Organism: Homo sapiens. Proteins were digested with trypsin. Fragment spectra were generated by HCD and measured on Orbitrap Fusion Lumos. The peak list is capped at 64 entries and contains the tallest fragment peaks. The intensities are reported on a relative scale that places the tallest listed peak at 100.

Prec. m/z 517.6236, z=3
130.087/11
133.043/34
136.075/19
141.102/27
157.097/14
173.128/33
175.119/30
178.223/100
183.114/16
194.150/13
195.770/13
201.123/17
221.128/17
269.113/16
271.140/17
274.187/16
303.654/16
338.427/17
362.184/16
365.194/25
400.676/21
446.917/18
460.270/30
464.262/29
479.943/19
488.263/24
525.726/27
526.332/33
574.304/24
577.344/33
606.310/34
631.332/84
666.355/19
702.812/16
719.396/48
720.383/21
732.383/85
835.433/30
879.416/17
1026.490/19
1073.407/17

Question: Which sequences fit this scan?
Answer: GVHAVLK(gg)TGNWVR [0.99]

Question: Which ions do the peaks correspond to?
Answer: 732.383 = y6, 631.332 = y5, 577.344 = b6, 526.332 = internal AVLK(gg), 175.119 = y1, 460.270 = y3, 464.262 = b5, 365.194 = b4, 574.304 = y4, 274.187 = y2, 157.097 = b2

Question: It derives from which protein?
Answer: E3 ubiquitin-protein ligase UBR5 (UBR5, O95071), residues 755 to 767.